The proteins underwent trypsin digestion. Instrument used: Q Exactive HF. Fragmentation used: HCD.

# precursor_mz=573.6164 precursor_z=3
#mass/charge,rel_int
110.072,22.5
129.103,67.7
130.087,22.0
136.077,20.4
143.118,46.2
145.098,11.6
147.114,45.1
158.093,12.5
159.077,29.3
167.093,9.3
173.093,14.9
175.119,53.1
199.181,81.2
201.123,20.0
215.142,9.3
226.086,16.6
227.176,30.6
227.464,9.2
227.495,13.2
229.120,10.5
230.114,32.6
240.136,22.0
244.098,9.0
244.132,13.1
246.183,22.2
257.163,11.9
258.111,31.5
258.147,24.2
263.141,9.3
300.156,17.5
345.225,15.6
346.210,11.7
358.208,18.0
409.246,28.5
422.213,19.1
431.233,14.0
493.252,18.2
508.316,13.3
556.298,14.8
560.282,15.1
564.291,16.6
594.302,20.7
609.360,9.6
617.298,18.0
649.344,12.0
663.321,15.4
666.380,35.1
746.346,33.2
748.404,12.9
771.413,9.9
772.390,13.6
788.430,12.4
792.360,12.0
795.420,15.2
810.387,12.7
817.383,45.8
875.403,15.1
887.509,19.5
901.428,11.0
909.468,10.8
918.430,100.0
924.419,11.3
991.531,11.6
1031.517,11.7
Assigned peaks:
147.114,y1
246.183,y2
409.246,y3
508.316,y4
609.360,y5
666.380,y6
795.420,y7
909.468,y8
746.346,y13^2
422.213,b3
493.252,b4
594.302,b5
810.387,b7
924.419,b8
129.103,y1-H2O
130.087,y1-NH3
649.344,y6-NH3
663.321,b6-H2O
792.360,b7-H2O
240.136,internal-GTV-H2O
258.147,internal-GTV
110.072,imm. H
136.077,imm. Y
Top candidate: LNH(cam)ATSENEGTVYVK
Probability: 0.50
Alternatives: (cam)-LNHATSENEGTVYVK (0.35)
The doubt is over which residue is modified.